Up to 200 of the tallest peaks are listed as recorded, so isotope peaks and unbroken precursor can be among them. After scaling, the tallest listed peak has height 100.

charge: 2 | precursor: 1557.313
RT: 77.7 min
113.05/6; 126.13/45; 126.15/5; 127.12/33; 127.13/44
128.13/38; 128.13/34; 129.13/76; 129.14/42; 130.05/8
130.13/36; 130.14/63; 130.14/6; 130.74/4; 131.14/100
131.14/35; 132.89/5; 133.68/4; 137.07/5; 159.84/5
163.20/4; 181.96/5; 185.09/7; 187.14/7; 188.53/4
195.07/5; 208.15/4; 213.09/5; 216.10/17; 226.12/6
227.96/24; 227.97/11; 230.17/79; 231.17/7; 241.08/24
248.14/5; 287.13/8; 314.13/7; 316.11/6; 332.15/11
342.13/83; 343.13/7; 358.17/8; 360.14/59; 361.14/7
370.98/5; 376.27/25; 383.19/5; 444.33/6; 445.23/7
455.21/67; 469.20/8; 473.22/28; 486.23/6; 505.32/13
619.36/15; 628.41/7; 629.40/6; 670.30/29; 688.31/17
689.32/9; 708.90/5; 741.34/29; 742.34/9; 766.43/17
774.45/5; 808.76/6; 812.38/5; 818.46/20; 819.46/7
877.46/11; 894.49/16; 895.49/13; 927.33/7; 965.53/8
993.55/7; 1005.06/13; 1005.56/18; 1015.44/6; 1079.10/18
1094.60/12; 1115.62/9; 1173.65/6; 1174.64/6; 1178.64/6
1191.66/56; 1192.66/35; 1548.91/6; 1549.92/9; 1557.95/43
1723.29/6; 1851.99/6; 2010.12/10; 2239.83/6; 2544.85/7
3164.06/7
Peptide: (ac)-SETINTAAQFPSFEK(tmt)PTVQFNEK(tmt)
ID confidence: 0.99
Mods: acetylation on the N-terminus, a TMT 6/10/11-plex tag on K15 and a TMT 6/10/11-plex tag on K23 | Intensity explained: 81% | Backbone bonds with an ion: 13 of 22 | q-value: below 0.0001 | Species: Drosophila melanogaster | Observed mass: 3112.611 Da | Order not shown by the fragments: S1-T3, N5-T6, A7-F10, P11-E14
Annotation: 376.27 [y1]; 505.32 [y2]; 619.36 [y3]; 766.43 [y4]; 894.49 [y5]; 993.55 [y6]; 1094.60 [y7]; 1191.66 [y8]; 1548.91 [y9]; 1005.06 [y13 2+]; 360.14 [b3]; 473.22 [b4]; 688.31 [b6]; 877.46 [y5-NH3]; 1173.65 [y8-H2O]; 1174.64 [y8-NH3]; 241.08 [b2-H2O]; 342.13 [b3-H2O]; 455.21 [b4-H2O]; 670.30 [b6-H2O]; 741.34 [b7-H2O]; 812.38 [b8-H2O]; 332.15 [a3]; 445.23 [a4]; 185.09 [int PS]; 216.10 [int NT]; 287.13 [int NTA]; 358.17 [int NTAA]; 818.46 [int PSFEK(tmt)]; 230.17 [tag ion]; 126.13 [reporter]; 127.12 [reporter]; 127.13 [reporter]; 128.13 [reporter]; 128.13 [reporter]; 129.13 [reporter]; 129.14 [reporter]; 130.13 [reporter]; 130.14 [reporter]; 130.14 [reporter]; 131.14 [reporter]; 131.14 [reporter]; 231.17 [tag ion 13C]; 343.13 [b3-H2O 13C]; 361.14 [b3 13C]; 689.32 [b6 13C]; 742.34 [b7-H2O 13C]; 819.46 [int PSFEK(tmt) 13C]; 895.49 [y5 13C]; 1005.56 [y13 2+ 13C]; 1192.66 [y8 13C]; 1549.92 [y9 13C]

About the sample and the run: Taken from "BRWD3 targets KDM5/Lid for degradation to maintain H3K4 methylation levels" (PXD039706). The analysed material came from Drosophila melanogaster. Recorded for this sample: material: embryos; time: 18-24 h after egg laying; extract: anti-HA immunoprecipitation; mixed conditions: BRWD3-HA IP and Oregon-R control IP, 3 replicates each. Enzyme used for proteolysis: trypsin. The instrument was Orbitrap Fusion, and the fragmentation method was HCD.